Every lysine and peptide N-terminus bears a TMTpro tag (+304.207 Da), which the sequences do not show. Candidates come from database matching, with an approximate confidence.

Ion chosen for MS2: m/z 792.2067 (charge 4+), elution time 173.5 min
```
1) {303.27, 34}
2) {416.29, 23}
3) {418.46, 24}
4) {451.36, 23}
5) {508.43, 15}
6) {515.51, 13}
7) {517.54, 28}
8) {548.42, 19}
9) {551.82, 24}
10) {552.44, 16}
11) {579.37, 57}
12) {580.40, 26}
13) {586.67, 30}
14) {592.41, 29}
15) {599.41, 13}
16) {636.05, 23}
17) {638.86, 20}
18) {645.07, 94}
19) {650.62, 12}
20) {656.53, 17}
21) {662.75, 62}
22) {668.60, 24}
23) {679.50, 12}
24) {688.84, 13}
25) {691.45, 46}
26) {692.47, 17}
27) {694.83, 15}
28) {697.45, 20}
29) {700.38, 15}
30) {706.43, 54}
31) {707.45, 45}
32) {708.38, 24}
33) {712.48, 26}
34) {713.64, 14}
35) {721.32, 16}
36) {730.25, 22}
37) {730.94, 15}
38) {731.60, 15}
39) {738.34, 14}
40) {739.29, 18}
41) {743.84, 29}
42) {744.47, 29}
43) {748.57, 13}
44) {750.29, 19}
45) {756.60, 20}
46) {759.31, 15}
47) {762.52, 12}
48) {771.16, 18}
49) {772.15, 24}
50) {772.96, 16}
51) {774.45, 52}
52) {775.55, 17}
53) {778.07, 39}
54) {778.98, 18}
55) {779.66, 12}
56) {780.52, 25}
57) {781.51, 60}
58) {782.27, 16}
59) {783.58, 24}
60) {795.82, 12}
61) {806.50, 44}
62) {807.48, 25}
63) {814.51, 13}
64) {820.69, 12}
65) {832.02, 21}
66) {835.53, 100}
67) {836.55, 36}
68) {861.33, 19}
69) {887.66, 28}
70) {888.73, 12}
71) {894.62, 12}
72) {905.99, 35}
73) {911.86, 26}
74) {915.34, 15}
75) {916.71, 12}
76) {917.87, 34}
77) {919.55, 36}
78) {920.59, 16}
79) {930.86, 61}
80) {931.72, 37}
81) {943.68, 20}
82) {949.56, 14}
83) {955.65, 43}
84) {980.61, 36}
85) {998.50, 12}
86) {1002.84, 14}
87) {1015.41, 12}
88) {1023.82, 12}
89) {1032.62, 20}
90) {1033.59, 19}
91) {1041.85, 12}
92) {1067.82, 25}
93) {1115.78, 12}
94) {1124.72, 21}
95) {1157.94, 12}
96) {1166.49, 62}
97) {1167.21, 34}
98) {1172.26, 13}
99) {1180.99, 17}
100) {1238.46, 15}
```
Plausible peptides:
1. STVVGSPTSSVSTLIQTAILIVQYLQR, 99%
Modifications: only the fixed ones; Formula: C135[13C]7H242N34[15N]2O44; Error: -0.1 ppm; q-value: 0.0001; Protein: Midasin (MDN1, Q9NU22); Protein positions: 2353-2379; Taxon: Homo sapiens; Observed mass: 3164.798 Da; Stretches of unproven order: S1-V3, P7-S9, S10-V11, S12-I19, Q26-R27
Peak labels: 835.53 -> b6; 1166.49 -> y21 2+; 930.86 -> y16 2+; 579.37 -> y4; 691.45 -> b4; 707.45 -> y5; 806.50 -> y6; 919.55 -> y7; 303.27 -> y2; 592.41 -> b3; 580.40 -> y4 M+1; 807.48 -> y6 M+1; 1067.82 -> b19 2+; 708.38 -> y5 M+1; 416.29 -> y3; 1032.62 -> y8; 1180.99 -> b21 2+; 692.47 -> b4 M+1; 920.59 -> y7 M+1; 1238.46 -> y23 2+; 748.57 -> b5; 1023.82 -> y18 2+

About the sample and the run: Taxonomy: Homo sapiens. Recorded for this sample: strain: HEK293T; material: cultured cells; extract: AHA-labelled newly synthesized proteins, streptavidin enrichment. Digestion enzyme: trypsin. The peptide ions were fragmented by CID; the mass spectrometer was Orbitrap Fusion Lumos. The fragment scans are low resolution (about ±0.5 m/z).